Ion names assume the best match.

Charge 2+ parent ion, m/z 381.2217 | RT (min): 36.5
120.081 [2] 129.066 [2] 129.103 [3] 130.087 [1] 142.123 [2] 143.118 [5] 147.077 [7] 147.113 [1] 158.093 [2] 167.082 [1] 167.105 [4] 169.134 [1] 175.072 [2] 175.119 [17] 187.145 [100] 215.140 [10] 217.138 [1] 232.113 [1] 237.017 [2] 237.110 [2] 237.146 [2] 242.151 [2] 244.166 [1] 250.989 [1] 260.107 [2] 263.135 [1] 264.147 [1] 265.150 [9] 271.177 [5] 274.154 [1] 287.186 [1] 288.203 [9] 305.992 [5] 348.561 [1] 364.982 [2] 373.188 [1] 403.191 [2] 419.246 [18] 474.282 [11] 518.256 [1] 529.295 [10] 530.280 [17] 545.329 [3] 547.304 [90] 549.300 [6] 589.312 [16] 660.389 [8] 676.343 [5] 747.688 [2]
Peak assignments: y1-NH3 (158.093), y1 (175.119), a2 (187.145), b2 (215.140), int(QM-CO) (232.113), int(LQ) (242.151), int(QM) (260.107), y2-NH3 (271.177), y4(2+) (274.154), y2 (288.203), y3 (419.246), y4-H2O (529.295), y4-NH3 (530.280), y4 (547.304), y5 (660.389)
Ranked matches: {"TLQMLR": "probable", "TLQMIR": "unlikely"}
These differ only by I and L, which have the same mass.
Chemical formula: C32H60N10O9S | Precursor error: +3.0 ppm | Matched intensity: 73% | Neutral mass: 760.429 Da | Order not fixed by the main ion series: none

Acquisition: The sample material stems from Homo sapiens. The digest was prepared with trypsin. The method of fragmentation was HCD.